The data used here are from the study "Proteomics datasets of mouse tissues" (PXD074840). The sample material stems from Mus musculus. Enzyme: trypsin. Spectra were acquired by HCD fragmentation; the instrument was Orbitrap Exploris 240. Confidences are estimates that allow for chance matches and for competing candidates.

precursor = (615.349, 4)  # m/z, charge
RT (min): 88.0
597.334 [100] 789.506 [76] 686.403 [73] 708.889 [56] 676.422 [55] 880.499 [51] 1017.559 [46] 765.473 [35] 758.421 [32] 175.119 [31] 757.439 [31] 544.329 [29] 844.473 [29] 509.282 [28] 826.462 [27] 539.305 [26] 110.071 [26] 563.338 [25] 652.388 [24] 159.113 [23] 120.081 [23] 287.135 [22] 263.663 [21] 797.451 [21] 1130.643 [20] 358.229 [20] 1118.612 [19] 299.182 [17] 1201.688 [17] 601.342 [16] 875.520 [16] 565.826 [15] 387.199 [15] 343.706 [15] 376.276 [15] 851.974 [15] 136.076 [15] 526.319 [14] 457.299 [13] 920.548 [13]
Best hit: (+229.16)-QVSAAASVVSQALHDLLQHVR - very high
Mods: a TMT 6/10/11-plex tag on the N-terminus
Calculated monoisotopic mass: 2457.3655 Da
Explained intensity: 59%
Bond coverage: 16 of 20
Peaks accounted for: 110.071 is immonium H; 175.119 is y1; 287.135 is SQA internal; 358.229 is b1; 457.299 is b2; 509.282 is y8^2; 526.319 is b3-H2O; 539.305 is y4; 544.329 is b3; 565.826 is y9^2; 601.342 is y10^2; 652.388 is y5; 686.403 is b5; 708.889 is y12^2; 757.439 is b6; 758.421 is y13^2; 765.473 is y6; 826.462 is b7-H2O; 844.473 is b7; 880.499 is y7; 1017.559 is y8; 1130.643 is y9; 1201.688 is y10
Probable co-eluting peptide: (+229.16)-FVSILMESIPLPDR (3+), giving 387.199 is y3; 563.338 is b3; 597.334 is y5; 676.422 is b4; 789.506 is b5; 797.451 is y7; 920.548 is b6